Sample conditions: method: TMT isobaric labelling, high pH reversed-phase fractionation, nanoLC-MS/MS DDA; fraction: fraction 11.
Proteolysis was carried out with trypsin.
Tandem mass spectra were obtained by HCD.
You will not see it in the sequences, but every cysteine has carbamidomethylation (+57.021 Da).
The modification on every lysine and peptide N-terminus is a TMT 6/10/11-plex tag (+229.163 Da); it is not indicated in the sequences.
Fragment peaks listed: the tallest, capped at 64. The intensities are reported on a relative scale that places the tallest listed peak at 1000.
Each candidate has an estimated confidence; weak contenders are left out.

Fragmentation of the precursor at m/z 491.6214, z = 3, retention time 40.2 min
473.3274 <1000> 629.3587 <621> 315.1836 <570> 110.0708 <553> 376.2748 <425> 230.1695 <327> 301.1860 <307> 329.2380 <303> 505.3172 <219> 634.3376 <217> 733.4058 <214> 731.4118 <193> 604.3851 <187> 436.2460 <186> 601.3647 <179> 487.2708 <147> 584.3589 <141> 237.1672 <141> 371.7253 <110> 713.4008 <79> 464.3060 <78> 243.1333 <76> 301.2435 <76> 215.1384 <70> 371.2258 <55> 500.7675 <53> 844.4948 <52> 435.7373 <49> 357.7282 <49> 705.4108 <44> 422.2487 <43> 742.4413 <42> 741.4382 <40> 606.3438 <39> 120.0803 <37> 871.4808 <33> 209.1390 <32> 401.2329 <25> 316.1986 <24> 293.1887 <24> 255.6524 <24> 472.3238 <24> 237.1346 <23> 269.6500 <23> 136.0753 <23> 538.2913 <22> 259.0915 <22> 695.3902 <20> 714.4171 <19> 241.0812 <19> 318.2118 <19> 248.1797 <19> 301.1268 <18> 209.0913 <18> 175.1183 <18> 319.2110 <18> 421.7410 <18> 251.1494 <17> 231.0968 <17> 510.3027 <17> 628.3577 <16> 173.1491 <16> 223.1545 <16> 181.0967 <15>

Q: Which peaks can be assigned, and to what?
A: 110.07 immonium H; 136.08 immonium Y; 215.14 internal LE-CO; 223.15 internal HL-CO; 230.17 intact tag; 231.10 internal EE-CO; 237.17 y2^2; 241.08 internal EE-H2O; 243.13 internal LE; 251.15 internal HL; 259.09 internal EE; 301.13 internal YH; 301.24 a1; 315.18 b3^2; 329.24 b1; 371.73 b4^2; 376.27 y1; 436.25 b5^2; 464.31 a2; 473.33 y2; 500.77 b6^2; 584.36 y3-H2O; 601.36 a3; 629.36 b3; 713.40 y4-H2O; 731.41 y4; 742.44 b4; 844.49 y5; 871.48 b5

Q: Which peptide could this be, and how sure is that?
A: VYHLEEPK, 0.99